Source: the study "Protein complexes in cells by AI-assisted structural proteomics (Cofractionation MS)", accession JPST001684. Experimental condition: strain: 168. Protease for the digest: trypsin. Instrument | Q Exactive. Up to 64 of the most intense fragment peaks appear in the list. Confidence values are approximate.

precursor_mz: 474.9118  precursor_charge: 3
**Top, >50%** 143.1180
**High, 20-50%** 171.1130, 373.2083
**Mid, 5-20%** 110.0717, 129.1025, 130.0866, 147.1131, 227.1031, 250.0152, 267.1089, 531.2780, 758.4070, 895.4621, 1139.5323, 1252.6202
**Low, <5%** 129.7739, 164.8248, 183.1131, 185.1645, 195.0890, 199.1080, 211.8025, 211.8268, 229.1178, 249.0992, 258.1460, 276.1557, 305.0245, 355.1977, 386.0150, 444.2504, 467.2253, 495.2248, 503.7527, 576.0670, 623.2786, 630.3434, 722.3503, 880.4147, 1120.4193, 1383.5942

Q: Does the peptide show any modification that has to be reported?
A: Modifications to report: none.

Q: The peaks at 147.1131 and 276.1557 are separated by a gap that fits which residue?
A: A residue mass of 129.0426, that of glutamate (E), matches the observed gap of 129.0426.

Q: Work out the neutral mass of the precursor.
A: 1421.714 Da, where the mass equals 3 times (m/z − 1.00728).

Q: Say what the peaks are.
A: y1 +K (147.1131), y2 +E (276.1557), y3 +P (373.2083), y4 +A (444.2504), y5 +S (531.2780), y6 +V (630.3434), y8 +GA (758.4070), y9 +H (895.4621), y11 +DE (1139.5323), y12 +L (1252.6202), b2 +AV (171.1130), b7 (722.3503), y1-H2O (129.1025), y1-NH3 (130.0866), y2-H2O (258.1460), y3-H2O (355.1977), y10-H2O^2+ (503.7527), a2 (143.1180), int HG (195.0890), int PE-CO (199.1080), int PE (227.1031), int LD (229.1178), int EH-H2O (249.0992), int EH (267.1089), imm H (110.0717)

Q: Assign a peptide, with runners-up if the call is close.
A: AVLDEHGAVSAPEK - almost certain, 99%

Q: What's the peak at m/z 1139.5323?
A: The peak at m/z 1139.5323 is assigned to y11, which represents the last 11 residues (DEHGAVSAPEK), charge 1+.

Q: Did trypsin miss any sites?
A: No missed cleavages.

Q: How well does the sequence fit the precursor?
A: m/z (calc) = 474.9123; error = -1.0 ppm.